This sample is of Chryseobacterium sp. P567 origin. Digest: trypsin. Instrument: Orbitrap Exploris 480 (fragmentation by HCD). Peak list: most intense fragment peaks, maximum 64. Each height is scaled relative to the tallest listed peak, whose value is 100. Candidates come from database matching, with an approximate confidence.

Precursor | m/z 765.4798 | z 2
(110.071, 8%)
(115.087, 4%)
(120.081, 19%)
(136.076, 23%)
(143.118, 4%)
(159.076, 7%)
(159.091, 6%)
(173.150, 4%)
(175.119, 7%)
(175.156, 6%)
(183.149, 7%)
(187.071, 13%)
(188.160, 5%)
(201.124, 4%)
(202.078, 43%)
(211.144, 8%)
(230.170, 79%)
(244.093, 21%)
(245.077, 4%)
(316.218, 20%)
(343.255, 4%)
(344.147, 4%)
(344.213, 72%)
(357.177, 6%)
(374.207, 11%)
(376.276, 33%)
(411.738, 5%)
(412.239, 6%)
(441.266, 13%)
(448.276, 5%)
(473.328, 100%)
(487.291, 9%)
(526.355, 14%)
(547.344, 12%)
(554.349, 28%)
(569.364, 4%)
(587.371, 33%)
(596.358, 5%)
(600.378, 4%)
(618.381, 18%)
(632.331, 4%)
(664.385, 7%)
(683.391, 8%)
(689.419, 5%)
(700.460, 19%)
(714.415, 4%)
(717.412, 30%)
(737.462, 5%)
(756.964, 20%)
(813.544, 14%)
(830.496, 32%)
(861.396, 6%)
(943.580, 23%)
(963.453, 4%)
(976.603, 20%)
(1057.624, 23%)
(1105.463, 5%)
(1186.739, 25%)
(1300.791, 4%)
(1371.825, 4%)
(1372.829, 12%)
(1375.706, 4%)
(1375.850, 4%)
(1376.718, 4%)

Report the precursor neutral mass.
(m/z − 1.00728) × 2 = 1528.945 Da.

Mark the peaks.
y1 (376.276), y2 (473.328), y3 (587.371), y4 (700.460), y5 (813.544), y6 (976.603), y8 (1186.739), b1 (344.213), b2 (441.266), b3 (554.349), b4 (717.412), b5 (830.496), b6 (943.580), b7 (1057.624), y3-H2O (569.364), a1 (316.218), a3 (526.355), a4 (689.419), parent-NH3++ (756.964), internal PI-CO (183.149), internal PI (211.144), internal PIY (374.207), internal PIYL (487.291), internal PIYLL (600.378), internal PIYLLN (714.415), immonium Y (136.076), intact tag (230.170)

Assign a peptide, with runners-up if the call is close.
[TMT6plex]-NPIYLLNPK[TMT6plex]
Confidence in the match: firm, 99%

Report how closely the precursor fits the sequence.
The theoretical value, m/z 765.4764, yields a relative error of +4.4 ppm.

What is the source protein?
1-acyl-sn-glycerol-3-phosphate acyltransferase (EG352_20405, A0AAD0YX03, Chryseobacterium indologenes), residues 88 to 96 (not unique: other genes encoding it, 4).

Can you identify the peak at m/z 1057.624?
Ion: b7. m/z: 1057.624. Corresponds to the first 7 residues (NPIYLLN), charge 1+.

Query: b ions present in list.
b1, b2, b3, b4, b5, b6 and b7.